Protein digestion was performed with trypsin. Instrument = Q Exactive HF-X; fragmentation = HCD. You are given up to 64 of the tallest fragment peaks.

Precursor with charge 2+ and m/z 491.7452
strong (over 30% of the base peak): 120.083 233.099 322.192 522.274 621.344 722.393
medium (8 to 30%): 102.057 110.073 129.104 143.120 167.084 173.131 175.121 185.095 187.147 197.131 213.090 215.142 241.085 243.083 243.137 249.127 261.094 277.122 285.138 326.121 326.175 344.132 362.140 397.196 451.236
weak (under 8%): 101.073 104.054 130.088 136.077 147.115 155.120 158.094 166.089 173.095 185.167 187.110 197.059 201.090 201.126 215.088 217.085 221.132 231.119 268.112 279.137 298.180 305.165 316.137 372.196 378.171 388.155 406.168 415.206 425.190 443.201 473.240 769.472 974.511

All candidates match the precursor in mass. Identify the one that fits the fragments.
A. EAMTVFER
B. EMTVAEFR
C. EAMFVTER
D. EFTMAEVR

Answer: B
Matched b and y ions: 4 for A, 8 for B, 3 for C and 3 for D.

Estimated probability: 0.99
Labelled peaks:
  175.121 y1
  322.192 y2
  451.236 y3
  522.274 y4
  621.344 y5
  722.393 y6
  261.094 b2
  362.140 b3
  158.094 y1-NH3
  305.165 y2-NH3
  243.083 b2-H2O
  344.132 b3-H2O
  443.201 b4-H2O
  102.057 a1
  233.099 a2
  173.095 int(AE-CO)
  173.131 int(TV-CO)
  201.090 int(AE)
  201.126 int(TV)
  249.127 int(EF-CO)
  277.122 int(EF)
  104.054 Imm-M
  120.083 Imm-F